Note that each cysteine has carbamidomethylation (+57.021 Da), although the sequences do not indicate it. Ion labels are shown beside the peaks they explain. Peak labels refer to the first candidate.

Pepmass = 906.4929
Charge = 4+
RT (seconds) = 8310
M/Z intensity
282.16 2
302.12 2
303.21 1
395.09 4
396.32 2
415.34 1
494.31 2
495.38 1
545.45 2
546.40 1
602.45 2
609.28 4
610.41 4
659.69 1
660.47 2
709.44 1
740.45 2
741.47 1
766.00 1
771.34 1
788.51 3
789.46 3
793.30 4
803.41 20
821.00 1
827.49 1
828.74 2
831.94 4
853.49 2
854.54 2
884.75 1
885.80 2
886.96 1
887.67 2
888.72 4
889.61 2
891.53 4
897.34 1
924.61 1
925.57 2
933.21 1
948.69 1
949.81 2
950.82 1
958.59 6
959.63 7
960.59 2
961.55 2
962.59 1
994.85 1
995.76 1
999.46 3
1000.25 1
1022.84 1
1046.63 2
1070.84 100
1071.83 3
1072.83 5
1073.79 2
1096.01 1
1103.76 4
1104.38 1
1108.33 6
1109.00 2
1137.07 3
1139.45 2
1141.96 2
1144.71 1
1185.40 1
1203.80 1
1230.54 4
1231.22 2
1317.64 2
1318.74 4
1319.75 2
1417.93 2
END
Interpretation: unknown
Neutral mass: 3621.942 Da

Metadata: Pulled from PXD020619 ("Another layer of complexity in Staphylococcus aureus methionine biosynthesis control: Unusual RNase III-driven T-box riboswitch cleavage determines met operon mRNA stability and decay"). Sample from Staphylococcus aureus subsp. aureus str. Newman. Sample conditions: strain: Newman; material: cells; medium: chemically defined medium without methionine; treatment: methionine addition after methionine deprivation; dose: 10 mM methionine; time: 240 min after methionine addition; method: Orbitrap Elite, label-free. Protease used: trypsin. Method used for fragmentation: CID. Fragments were measured at unit resolution, so match them within 0.5 m/z.